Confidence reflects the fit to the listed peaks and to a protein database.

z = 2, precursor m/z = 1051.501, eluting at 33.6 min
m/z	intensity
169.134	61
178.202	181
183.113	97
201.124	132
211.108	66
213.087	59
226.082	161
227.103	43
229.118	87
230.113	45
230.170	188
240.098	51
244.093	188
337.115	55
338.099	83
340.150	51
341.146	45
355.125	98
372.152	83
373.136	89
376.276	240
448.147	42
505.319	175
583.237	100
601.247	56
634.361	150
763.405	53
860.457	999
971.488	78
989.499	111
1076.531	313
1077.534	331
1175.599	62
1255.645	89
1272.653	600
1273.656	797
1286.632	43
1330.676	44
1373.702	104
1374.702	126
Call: EVENEQTPVSEPEEEK(+229.16) (near certain, 99%)
Modifications: a TMT 6/10/11-plex tag on K16 | Matched intensity: 87% | Bonds covered: 12 of 15 | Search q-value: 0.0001 | Protein's organism: Mus musculus | Order not fixed by the main ion series: E1-V2, E3-E5
Fragment ions:
ion	m/z
a2	201.124
b2-18	211.108
int. EN-18	226.082
int. EP	227.103
b2	229.118
int. QT	230.113
tag ion	230.170
int. EN	244.093
b3-18	340.150
int. ENE-18	355.125
int. NEQ	372.152
int. ENE	373.136
y1	376.276
y2	505.319
b5-18	583.237
b5	601.247
y3	634.361
y4	763.405
y5	860.457
y6-18	971.488
y6	989.499
y7	1076.531
y7 isotope	1077.534
y8	1175.599
y9	1272.653
y9 isotope	1273.656
y10	1373.702
y10 isotope	1374.702

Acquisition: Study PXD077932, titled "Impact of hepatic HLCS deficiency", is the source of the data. The origin of the sample is Mus musculus. Recorded for this sample: run type: fraction series; material: liver; genotype: Hlcs floxed; time: 24 h fasted; tmt mix: eGFP-injected control and iCre-injected Hlcs liver knockout; fraction: 4. Digestion enzyme: trypsin. Precursors were fragmented using HCD; instrument: Orbitrap Fusion Lumos.